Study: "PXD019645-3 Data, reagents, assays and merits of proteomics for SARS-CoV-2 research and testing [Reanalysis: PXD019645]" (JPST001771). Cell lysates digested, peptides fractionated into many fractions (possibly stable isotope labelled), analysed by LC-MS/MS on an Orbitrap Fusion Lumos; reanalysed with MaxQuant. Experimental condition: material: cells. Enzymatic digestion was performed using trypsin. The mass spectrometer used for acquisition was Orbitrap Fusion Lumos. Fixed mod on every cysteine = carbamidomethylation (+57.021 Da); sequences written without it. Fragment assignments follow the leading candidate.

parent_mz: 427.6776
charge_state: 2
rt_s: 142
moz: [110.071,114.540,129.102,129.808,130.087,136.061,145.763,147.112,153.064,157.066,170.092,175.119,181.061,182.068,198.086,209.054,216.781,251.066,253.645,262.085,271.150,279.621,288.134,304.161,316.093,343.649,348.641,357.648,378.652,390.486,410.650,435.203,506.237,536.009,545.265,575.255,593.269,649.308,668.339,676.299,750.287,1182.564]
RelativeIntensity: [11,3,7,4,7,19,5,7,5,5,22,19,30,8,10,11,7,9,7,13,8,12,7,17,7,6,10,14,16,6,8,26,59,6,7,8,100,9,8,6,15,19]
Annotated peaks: y1 +R = 175.119, y2 +E = 304.161, y3 +M = 435.203, y4 +A = 506.237, y5 +S = 593.269, b2 +NM(ox) = 262.085, y5-H2O = 575.255, y5-H2O^2 = 288.134, b2-CH4SO = 198.086
Ranked matches:
1. NM(ox)SAMER (99%)
Modifications: oxidation on M2
Share of listed intensity explained: 44%
Cleavages seen: 5 of 6
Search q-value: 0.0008
Precursor neutral mass: 853.341 Da